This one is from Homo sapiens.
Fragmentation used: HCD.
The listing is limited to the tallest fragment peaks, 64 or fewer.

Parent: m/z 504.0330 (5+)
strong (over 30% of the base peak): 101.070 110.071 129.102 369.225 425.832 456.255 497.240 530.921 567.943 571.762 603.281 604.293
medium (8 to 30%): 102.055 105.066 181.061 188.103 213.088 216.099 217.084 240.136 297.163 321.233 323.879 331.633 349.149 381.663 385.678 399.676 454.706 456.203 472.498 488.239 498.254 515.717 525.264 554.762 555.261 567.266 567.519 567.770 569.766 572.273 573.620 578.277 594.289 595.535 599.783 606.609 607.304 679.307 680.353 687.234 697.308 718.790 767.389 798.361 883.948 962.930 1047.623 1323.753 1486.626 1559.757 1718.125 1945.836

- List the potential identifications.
  SQQHSETQGAEKPDPESSHSPPR
Estimated confidence: 0.99

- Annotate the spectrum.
  603.281: y11++
497.240: y9++
456.255: y4
530.921: y15+++
369.225: y3
110.071: imm(H)
101.070: imm(Q)
216.099: b2
488.239: y13+++
767.389: y7
555.261: y10++ 13C
349.149: b6++
102.055: imm(E)
188.103: a2
680.353: y6
297.163: y5++
554.762: y10++
399.676: b7++
679.307: y19+++

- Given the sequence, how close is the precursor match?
  The calculated m/z comes out at 504.0338, for an error of -1.5 ppm.

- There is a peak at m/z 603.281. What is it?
  You are looking at y11++ at m/z 603.281, which corresponds to the last 11 residues (PDPESSHSPPR), charge 2+.

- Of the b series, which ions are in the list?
  b2, b6 and b7.

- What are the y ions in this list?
  y3, y4, y5, y6, y7, y9, y10, y11, y13, y15 and y19.